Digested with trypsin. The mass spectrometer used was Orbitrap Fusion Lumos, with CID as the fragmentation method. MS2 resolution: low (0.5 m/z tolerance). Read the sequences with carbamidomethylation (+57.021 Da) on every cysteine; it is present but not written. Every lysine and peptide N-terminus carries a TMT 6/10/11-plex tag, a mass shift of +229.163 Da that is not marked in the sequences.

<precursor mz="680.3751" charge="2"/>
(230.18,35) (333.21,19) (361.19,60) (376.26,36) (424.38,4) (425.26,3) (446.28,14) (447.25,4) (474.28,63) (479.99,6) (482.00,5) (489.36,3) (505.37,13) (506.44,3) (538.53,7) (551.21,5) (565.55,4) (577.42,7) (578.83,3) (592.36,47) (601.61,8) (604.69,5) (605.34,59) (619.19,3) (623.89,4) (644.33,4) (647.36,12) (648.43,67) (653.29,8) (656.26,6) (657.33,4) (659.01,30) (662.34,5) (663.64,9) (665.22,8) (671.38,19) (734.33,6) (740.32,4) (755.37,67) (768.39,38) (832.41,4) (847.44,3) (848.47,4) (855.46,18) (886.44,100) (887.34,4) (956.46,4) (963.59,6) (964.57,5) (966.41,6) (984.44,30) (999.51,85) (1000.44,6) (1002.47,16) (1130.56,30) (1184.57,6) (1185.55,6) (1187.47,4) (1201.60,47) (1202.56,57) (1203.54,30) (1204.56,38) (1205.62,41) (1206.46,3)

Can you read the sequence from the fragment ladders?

Precursor: m/z 680.3751; charge: 2+; neutral mass: 1358.736 Da.

With water plus a proton (19.018) as the starting point, the y ladder from the C-terminus reads:
y1 376.26: +357.24 = K(+229.16)
y2 505.37: +129.11 = E
y3 592.36: +86.99 = S
y4 755.37: +163.01 = Y
y5 886.44: +131.07 = M
y6 999.51: +113.07 = L/I
Subtract the last y ion from the whole peptide (MH+): 360.23 = M with the terminal +229.16

b ladder (N-terminus first), start = proton (1.007):
b1 361.19: +360.18 = M with the terminal +229.16
b2 474.28: +113.09 = L/I
b3 605.34: +131.06 = M
b4 768.39: +163.05 = Y
b5 855.46: +87.07 = S
b6 984.44: +128.98 = E
What is left from the last b ion to MH+ less water: 357.29 = K(+229.16)

It matches MIMYSEK, which is 1358.734 Da by calculation. The ladders do not distinguish L from I.

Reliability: 99%
Peaks accounted for: y1 376.26, y2 505.37, y3 592.36, y4 755.37, y5 886.44, y6 999.51, b1 361.19, b2 474.28, b3 605.34, b4 768.39, b5 855.46, b6 984.44, b6-H2O 966.41, a1 333.21, a2 446.28, a3 577.42, a6 956.46, precursor-H2O^2 671.38, y2 iso1 506.44, y5 iso1 887.34, y6 iso1 1000.44